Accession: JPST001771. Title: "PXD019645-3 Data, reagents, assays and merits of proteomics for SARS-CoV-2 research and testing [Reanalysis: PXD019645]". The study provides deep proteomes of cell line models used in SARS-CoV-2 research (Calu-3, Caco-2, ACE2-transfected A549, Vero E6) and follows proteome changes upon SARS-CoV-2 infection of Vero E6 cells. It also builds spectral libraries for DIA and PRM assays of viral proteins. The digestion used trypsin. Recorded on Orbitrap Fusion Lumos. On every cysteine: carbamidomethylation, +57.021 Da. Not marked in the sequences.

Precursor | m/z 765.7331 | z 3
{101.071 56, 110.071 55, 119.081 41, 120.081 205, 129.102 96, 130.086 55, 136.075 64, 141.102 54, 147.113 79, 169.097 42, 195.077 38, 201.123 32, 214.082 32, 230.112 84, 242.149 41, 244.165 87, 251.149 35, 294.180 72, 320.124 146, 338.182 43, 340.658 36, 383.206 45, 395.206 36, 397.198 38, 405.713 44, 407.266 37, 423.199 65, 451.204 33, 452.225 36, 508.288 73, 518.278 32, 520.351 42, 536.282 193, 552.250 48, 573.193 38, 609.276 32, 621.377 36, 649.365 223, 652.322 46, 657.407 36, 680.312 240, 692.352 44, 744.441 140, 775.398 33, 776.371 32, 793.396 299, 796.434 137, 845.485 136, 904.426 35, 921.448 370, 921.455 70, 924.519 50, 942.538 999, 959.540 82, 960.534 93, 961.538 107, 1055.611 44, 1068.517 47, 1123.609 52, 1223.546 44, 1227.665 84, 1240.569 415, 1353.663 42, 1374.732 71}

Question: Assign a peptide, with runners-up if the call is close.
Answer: TQANHGALQFGDIPTSHLLFK [99%]

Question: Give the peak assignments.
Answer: 101.071 -> immonium Q, 110.071 -> immonium H, 120.081 -> immonium F, 129.102 -> y1-H2O, 130.086 -> y1-NH3, 147.113 -> y1, 230.112 -> b2, 242.149 -> internal LQ, 251.149 -> internal HL, 294.180 -> y2, 320.124 -> internal FGD, 338.182 -> internal SHL, 340.658 -> b7²⁺, 397.198 -> b8²⁺, 407.266 -> y3, 423.199 -> internal PTSH, 451.204 -> internal QANH, 452.225 -> b9-H2O²⁺, 520.351 -> y4, 536.282 -> internal PTSHL, 552.250 -> b5, 609.276 -> b6, 649.365 -> internal PTSHLL, 657.407 -> y5, 680.312 -> b7, 744.441 -> y6, 775.398 -> b8-H2O, 776.371 -> b15²⁺, 793.396 -> b8, 845.485 -> y7, 904.426 -> b9-NH3, 921.455 -> b9, 924.519 -> y8-H2O, 942.538 -> y8, 1055.611 -> y9, 1068.517 -> b10, 1223.546 -> b12-NH3, 1227.665 -> y11, 1240.569 -> b12, 1353.663 -> b13, 1374.732 -> y12

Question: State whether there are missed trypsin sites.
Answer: It has none.

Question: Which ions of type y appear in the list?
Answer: y1, y2, y3, y4, y5, y6, y7, y8, y9, y11 and y12.

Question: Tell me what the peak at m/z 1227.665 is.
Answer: The ion observed at m/z 1227.665 is y11. It represents the last 11 residues (GDIPTSHLLFK), charge 1+.

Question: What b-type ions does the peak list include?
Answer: b2, b5, b6, b7, b8, b9, b10, b12, b13 and b15.